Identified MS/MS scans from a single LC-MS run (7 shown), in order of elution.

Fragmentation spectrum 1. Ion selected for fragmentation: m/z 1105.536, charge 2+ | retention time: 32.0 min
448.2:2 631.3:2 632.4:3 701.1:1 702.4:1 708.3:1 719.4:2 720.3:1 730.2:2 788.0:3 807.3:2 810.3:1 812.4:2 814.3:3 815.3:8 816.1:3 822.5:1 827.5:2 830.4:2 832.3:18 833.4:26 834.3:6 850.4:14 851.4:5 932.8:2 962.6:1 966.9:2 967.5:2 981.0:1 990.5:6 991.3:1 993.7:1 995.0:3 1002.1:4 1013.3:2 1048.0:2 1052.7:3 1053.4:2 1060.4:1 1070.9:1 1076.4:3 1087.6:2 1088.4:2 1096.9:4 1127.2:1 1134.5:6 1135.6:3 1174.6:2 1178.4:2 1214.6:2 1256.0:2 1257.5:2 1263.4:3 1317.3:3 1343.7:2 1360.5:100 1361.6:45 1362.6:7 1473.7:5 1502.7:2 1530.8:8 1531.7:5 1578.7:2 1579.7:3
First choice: ANTETYGIPEPTEVSMTIEK [fairly high, 90%]
Calculated monoisotopic mass: 2209.0460 Da; Protein: Hydroxylamine reductase (hcp, A0AAC9QZB0); Residues: 183-202; Taxon: Eubacterium limosum; Measured neutral mass: 2209.057 Da
Fragment assignments:
448.2 2 n/a
631.3 2 n/a
632.4 3 y11^2
701.1 1 n/a
702.4 1 n/a
708.3 1 n/a
719.4 2 n/a
720.3 1 n/a
730.2 2 n/a
788.0 3 n/a
807.3 2 y7
810.3 1 n/a
812.4 2 n/a
814.3 3 n/a
815.3 8 n/a
816.1 3 n/a
822.5 1 n/a
827.5 2 n/a
830.4 2 n/a
832.3 18 b8-18
833.4 26 b8-17
834.3 6 b8-17 iso1
850.4 14 b8
851.4 5 b8 iso1
932.8 2 n/a
962.6 1 n/a
966.9 2 n/a
967.5 2 n/a
981.0 1 n/a
990.5 6 n/a
991.3 1 n/a
993.7 1 n/a
995.0 3 n/a
1002.1 4 n/a
1013.3 2 n/a
1048.0 2 n/a
1052.7 3 n/a
1053.4 2 n/a
1060.4 1 n/a
1070.9 1 n/a
1076.4 3 b10
1087.6 2 n/a
1088.4 2 n/a
1096.9 4 n/a
1127.2 1 n/a
1134.5 6 y10
1135.6 3 y10 iso1
1174.6 2 n/a
1178.4 2 n/a
1214.6 2 n/a
1256.0 2 n/a
1257.5 2 n/a
1263.4 3 y11
1317.3 3 n/a
1343.7 2 n/a
1360.5 100 y12
1361.6 45 y12 iso1
1362.6 7 n/a
1473.7 5 y13
1502.7 2 b14
1530.8 8 y14
1531.7 5 y14 iso1
1578.7 2 n/a
1579.7 3 n/a

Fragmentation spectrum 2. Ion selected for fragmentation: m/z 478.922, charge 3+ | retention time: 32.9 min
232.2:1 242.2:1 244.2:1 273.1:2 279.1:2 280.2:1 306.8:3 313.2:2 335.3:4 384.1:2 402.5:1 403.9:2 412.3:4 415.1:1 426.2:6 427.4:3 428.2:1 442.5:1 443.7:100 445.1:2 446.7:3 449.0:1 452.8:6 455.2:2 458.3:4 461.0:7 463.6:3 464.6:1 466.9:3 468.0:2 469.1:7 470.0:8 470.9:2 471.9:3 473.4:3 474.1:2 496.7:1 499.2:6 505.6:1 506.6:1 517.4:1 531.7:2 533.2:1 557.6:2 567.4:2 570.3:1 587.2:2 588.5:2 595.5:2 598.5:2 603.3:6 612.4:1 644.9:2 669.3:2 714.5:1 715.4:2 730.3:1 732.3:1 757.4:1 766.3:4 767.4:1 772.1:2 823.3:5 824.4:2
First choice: LNAAELGYDDLLK [high, 99%]
Calculated monoisotopic mass: 1433.7402 Da; Measured neutral mass: 1433.744 Da
Fragment assignments:
232.2 1 n/a
242.2 1 n/a
244.2 1 n/a
273.1 2 n/a
279.1 2 n/a
280.2 1 n/a
306.8 3 b6^2
313.2 2 n/a
335.3 4 b7^2
384.1 2 n/a
402.5 1 n/a
403.9 2 n/a
412.3 4 y7^2
415.1 1 n/a
426.2 6 n/a
427.4 3 n/a
428.2 1 n/a
442.5 1 n/a
443.7 100 n/a
445.1 2 n/a
446.7 3 n/a
449.0 1 n/a
452.8 6 n/a
455.2 2 n/a
458.3 4 n/a
461.0 7 n/a
463.6 3 n/a
464.6 1 n/a
466.9 3 n/a
468.0 2 n/a
469.1 7 n/a
470.0 8 n/a
470.9 2 n/a
471.9 3 n/a
473.4 3 n/a
474.1 2 n/a
496.7 1 n/a
499.2 6 b5
505.6 1 n/a
506.6 1 n/a
517.4 1 n/a
531.7 2 n/a
533.2 1 n/a
557.6 2 n/a
567.4 2 n/a
570.3 1 n/a
587.2 2 n/a
588.5 2 n/a
595.5 2 n/a
598.5 2 n/a
603.3 6 y5
612.4 1 n/a
644.9 2 n/a
669.3 2 b7
714.5 1 n/a
715.4 2 n/a
730.3 1 n/a
732.3 1 n/a
757.4 1 n/a
766.3 4 y6
767.4 1 y6 iso1
772.1 2 n/a
823.3 5 y7
824.4 2 y7 iso1

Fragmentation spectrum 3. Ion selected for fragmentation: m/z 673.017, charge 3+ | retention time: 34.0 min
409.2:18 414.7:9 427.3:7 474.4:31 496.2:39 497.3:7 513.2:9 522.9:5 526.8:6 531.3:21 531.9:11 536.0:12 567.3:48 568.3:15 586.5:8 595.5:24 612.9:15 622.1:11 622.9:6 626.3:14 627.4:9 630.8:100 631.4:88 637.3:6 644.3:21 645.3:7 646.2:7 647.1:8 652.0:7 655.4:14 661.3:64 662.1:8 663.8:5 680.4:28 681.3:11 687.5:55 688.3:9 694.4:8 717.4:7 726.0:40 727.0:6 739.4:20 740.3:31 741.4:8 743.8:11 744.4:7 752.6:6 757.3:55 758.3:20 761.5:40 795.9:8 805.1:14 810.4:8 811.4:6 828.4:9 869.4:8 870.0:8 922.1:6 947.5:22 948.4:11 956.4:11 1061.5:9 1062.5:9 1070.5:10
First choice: EESNALLAQNPGLIASFSR [high, 99%]
Calculated monoisotopic mass: 2016.0276 Da; Measured neutral mass: 2016.029 Da
Fragment assignments:
409.2 18 y3
414.7 9 n/a
427.3 7 n/a
474.4 31 y9^2
496.2 39 y4
497.3 7 y4 iso1
513.2 9 b5-18
522.9 5 n/a
526.8 6 b10-18^2
531.3 21 b5 or y10^2
531.9 11 n/a
536.0 12 b10^2
567.3 48 y5
568.3 15 y5 iso1
586.5 8 n/a
595.5 24 y11^2
612.9 15 b12^2
622.1 11 n/a
622.9 6 n/a
626.3 14 b6-18
627.4 9 n/a
630.8 100 y12^2
631.4 88 n/a
637.3 6 n/a
644.3 21 b6
645.3 7 b6 iso1
646.2 7 n/a
647.1 8 n/a
652.0 7 n/a
655.4 14 n/a
661.3 64 n/a
662.1 8 n/a
663.8 5 n/a
680.4 28 y6
681.3 11 y6 iso1
687.5 55 y13^2
688.3 9 n/a
694.4 8 n/a
717.4 7 n/a
726.0 40 b14^2
727.0 6 n/a
739.4 20 b7-18
740.3 31 b7-17
741.4 8 b7-17 iso1
743.8 11 y14^2
744.4 7 n/a
752.6 6 n/a
757.3 55 b7
758.3 20 b7 iso1
761.5 40 b15^2
795.9 8 b16-18^2
805.1 14 b16^2
810.4 8 b8-18
811.4 6 n/a
828.4 9 b8
869.4 8 n/a
870.0 8 n/a
922.1 6 b18^2
947.5 22 y9
948.4 11 y9 iso1
956.4 11 b9
1061.5 9 y10
1062.5 9 n/a
1070.5 10 b10

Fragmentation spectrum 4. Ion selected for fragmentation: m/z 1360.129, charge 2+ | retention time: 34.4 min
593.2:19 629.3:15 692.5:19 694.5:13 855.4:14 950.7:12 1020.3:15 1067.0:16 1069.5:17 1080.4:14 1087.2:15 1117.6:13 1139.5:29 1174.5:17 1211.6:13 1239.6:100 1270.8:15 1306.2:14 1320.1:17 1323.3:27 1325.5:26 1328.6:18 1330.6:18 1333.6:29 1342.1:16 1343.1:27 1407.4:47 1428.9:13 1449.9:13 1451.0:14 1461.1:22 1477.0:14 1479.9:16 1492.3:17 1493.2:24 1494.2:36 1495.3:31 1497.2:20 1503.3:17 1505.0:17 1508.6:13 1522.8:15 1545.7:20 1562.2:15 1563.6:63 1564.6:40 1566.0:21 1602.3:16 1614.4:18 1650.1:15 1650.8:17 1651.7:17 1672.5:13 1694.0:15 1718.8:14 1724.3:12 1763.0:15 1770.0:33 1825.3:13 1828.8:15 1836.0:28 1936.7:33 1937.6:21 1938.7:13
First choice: QLPEMLATGQSPYEGDFYVTDTEK [fairly high, 90%]
Calculated monoisotopic mass: 2718.2371 Da; Measured neutral mass: 2718.243 Da
Fragment assignments:
593.2 19 y5
629.3 15 n/a
692.5 19 y6
694.5 13 b6-18
855.4 14 y7
950.7 12 n/a
1020.3 15 n/a
1067.0 16 n/a
1069.5 17 b10
1080.4 14 n/a
1087.2 15 n/a
1117.6 13 y9
1139.5 29 b11-17
1174.5 17 y10
1211.6 13 n/a
1239.6 100 y22^2
1270.8 15 n/a
1306.2 14 n/a
1320.1 17 n/a
1323.3 27 n/a
1325.5 26 n/a
1328.6 18 n/a
1330.6 18 n/a
1333.6 29 n/a
1342.1 16 n/a
1343.1 27 n/a
1407.4 47 n/a
1428.9 13 n/a
1449.9 13 n/a
1451.0 14 n/a
1461.1 22 n/a
1477.0 14 n/a
1479.9 16 n/a
1492.3 17 n/a
1493.2 24 n/a
1494.2 36 n/a
1495.3 31 n/a
1497.2 20 n/a
1503.3 17 n/a
1505.0 17 n/a
1508.6 13 n/a
1522.8 15 n/a
1545.7 20 b14
1562.2 15 n/a
1563.6 63 y13
1564.6 40 y13 iso1
1566.0 21 n/a
1602.3 16 n/a
1614.4 18 n/a
1650.1 15 n/a
1650.8 17 y14
1651.7 17 y14 iso1
1672.5 13 n/a
1694.0 15 n/a
1718.8 14 n/a
1724.3 12 n/a
1763.0 15 n/a
1770.0 33 n/a
1825.3 13 n/a
1828.8 15 n/a
1836.0 28 y16
1936.7 33 y17
1937.6 21 y17 iso1
1938.7 13 n/a

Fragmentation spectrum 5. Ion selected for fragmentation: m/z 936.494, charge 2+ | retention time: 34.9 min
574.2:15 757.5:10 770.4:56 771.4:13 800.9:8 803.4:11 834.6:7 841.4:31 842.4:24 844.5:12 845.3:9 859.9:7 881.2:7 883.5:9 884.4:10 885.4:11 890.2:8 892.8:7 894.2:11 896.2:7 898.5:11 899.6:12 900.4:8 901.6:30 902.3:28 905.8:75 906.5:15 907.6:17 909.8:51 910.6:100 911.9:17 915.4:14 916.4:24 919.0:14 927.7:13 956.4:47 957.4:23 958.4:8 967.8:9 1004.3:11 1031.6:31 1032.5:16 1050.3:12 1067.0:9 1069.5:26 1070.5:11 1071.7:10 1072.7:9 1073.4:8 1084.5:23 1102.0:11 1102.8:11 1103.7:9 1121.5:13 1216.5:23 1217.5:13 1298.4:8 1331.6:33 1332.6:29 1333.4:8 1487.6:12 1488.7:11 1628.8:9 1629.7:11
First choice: LASLGVDFLDAPVSGGEPK [high, 99%]
Calculated monoisotopic mass: 1870.9676 Da; Measured neutral mass: 1870.973 Da
Fragment assignments:
574.2 15 y6
757.5 10 n/a
770.4 56 y8
771.4 13 y8 iso1
800.9 8 y16^2
803.4 11 b8
834.6 7 n/a
841.4 31 y9
842.4 24 n/a
844.5 12 y17^2
845.3 9 n/a
859.9 7 n/a
881.2 7 n/a
883.5 9 n/a
884.4 10 n/a
885.4 11 n/a
890.2 8 n/a
892.8 7 n/a
894.2 11 n/a
896.2 7 n/a
898.5 11 b9-18
899.6 12 n/a
900.4 8 n/a
901.6 30 n/a
902.3 28 n/a
905.8 75 n/a
906.5 15 n/a
907.6 17 n/a
909.8 51 n/a
910.6 100 n/a
911.9 17 n/a
915.4 14 n/a
916.4 24 b9
919.0 14 n/a
927.7 13 prec-18^2
956.4 47 y10
957.4 23 y10 iso1
958.4 8 n/a
967.8 9 n/a
1004.3 11 n/a
1031.6 31 b10
1032.5 16 b10 iso1
1050.3 12 n/a
1067.0 9 n/a
1069.5 26 y11
1070.5 11 y11 iso1
1071.7 10 n/a
1072.7 9 n/a
1073.4 8 n/a
1084.5 23 b11-18
1102.0 11 n/a
1102.8 11 n/a
1103.7 9 n/a
1121.5 13 n/a
1216.5 23 y12
1217.5 13 y12 iso1
1298.4 8 n/a
1331.6 33 y13
1332.6 29 y13 iso1
1333.4 8 n/a
1487.6 12 y15
1488.7 11 y15 iso1
1628.8 9 b17
1629.7 11 b17 iso1

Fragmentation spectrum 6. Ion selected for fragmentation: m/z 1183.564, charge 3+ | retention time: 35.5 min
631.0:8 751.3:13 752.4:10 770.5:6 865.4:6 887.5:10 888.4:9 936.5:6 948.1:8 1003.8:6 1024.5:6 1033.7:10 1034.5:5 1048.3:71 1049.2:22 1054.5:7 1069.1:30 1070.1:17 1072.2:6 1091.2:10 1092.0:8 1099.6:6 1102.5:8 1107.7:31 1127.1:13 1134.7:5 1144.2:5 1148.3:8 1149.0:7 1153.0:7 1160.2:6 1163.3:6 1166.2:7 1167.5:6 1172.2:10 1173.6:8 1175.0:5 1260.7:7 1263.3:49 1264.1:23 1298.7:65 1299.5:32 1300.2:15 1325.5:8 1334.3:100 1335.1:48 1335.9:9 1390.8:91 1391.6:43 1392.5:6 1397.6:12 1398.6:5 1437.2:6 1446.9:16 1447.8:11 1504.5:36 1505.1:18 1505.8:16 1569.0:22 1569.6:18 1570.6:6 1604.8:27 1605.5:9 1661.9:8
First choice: EVLAENLLAAC(cam)LDLEC(cam)ASSNDQTFTHSDLRR [fairly high, 90%]
Calculated monoisotopic mass: 3547.6671 Da; Protein: Propanediol dehydratase (pduC, A0AAC9QSZ4); Residues: 315-345; Taxon: Eubacterium limosum; Measured neutral mass: 3547.670 Da
Fragment assignments:
631.0 8 y10^2
751.3 13 b7-18 or y19^3
752.4 10 n/a
770.5 6 n/a
865.4 6 b8-17
887.5 10 n/a
888.4 9 n/a
936.5 6 b9-17
948.1 8 y16^2
1003.8 6 n/a
1024.5 6 b10
1033.7 10 n/a
1034.5 5 n/a
1048.3 71 n/a
1049.2 22 n/a
1054.5 7 n/a
1069.1 30 y18^2
1070.1 17 n/a
1072.2 6 n/a
1091.2 10 n/a
1092.0 8 n/a
1099.6 6 n/a
1102.5 8 n/a
1107.7 31 y29^3
1127.1 13 n/a
1134.7 5 n/a
1144.2 5 n/a
1148.3 8 n/a
1149.0 7 n/a
1153.0 7 n/a
1160.2 6 n/a
1163.3 6 n/a
1166.2 7 n/a
1167.5 6 b11-17
1172.2 10 n/a
1173.6 8 n/a
1175.0 5 n/a
1260.7 7 y10
1263.3 49 y21^2
1264.1 23 n/a
1298.7 65 y22^2
1299.5 32 n/a
1300.2 15 n/a
1325.5 8 n/a
1334.3 100 y23^2
1335.1 48 n/a
1335.9 9 n/a
1390.8 91 y24^2
1391.6 43 n/a
1392.5 6 n/a
1397.6 12 n/a
1398.6 5 n/a
1437.2 6 n/a
1446.9 16 n/a
1447.8 11 n/a
1504.5 36 y26^2
1505.1 18 n/a
1505.8 16 n/a
1569.0 22 y27^2
1569.6 18 n/a
1570.6 6 n/a
1604.8 27 n/a
1605.5 9 n/a
1661.9 8 n/a

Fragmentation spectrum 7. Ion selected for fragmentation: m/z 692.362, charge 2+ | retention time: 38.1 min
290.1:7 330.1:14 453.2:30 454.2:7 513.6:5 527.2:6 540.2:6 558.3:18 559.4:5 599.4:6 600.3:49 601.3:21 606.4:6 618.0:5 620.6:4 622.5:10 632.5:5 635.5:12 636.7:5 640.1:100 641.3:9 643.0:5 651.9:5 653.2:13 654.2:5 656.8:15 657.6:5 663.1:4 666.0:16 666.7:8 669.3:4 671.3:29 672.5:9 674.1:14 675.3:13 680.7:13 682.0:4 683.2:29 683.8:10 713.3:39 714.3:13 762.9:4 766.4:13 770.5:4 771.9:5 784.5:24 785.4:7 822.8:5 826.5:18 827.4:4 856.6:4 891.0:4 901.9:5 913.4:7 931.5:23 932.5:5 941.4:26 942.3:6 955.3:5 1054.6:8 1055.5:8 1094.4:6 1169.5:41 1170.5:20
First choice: TLDLDILFYDR [high, 99%]
Calculated monoisotopic mass: 1382.7082 Da; Measured neutral mass: 1382.709 Da
Fragment assignments:
290.1 7 y2
330.1 14 b3
453.2 30 y3
454.2 7 y3 iso1
513.6 5 n/a
527.2 6 n/a
540.2 6 b5-18
558.3 18 b5
559.4 5 b5 iso1
599.4 6 n/a
600.3 49 y4
601.3 21 y4 iso1
606.4 6 n/a
618.0 5 n/a
620.6 4 n/a
622.5 10 n/a
632.5 5 n/a
635.5 12 n/a
636.7 5 n/a
640.1 100 n/a
641.3 9 n/a
643.0 5 n/a
651.9 5 n/a
653.2 13 n/a
654.2 5 n/a
656.8 15 n/a
657.6 5 n/a
663.1 4 n/a
666.0 16 n/a
666.7 8 n/a
669.3 4 n/a
671.3 29 b6
672.5 9 n/a
674.1 14 n/a
675.3 13 n/a
680.7 13 n/a
682.0 4 n/a
683.2 29 prec-18^2
683.8 10 n/a
713.3 39 y5
714.3 13 y5 iso1
762.9 4 n/a
766.4 13 b7-18
770.5 4 n/a
771.9 5 n/a
784.5 24 b7
785.4 7 b7 iso1
822.8 5 n/a
826.5 18 y6
827.4 4 y6 iso1
856.6 4 n/a
891.0 4 n/a
901.9 5 n/a
913.4 7 b8-18
931.5 23 b8
932.5 5 b8 iso1
941.4 26 y7
942.3 6 y7 iso1
955.3 5 n/a
1054.6 8 y8
1055.5 8 n/a
1094.4 6 n/a
1169.5 41 y9
1170.5 20 y9 iso1

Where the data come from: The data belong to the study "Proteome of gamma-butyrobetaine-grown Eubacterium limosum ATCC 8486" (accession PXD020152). The sample derives from Eubacterium limosum. The sample: strain: ATCC 8486; genome: CP019962.1; material: cells; treatment: gamma-butyrobetaine as growth substrate; dose: 50 mM; medium: defined anaerobic low salt medium. The digestion used trypsin. Data were collected on Orbitrap Fusion. Fragment tolerance: 0.5 m/z.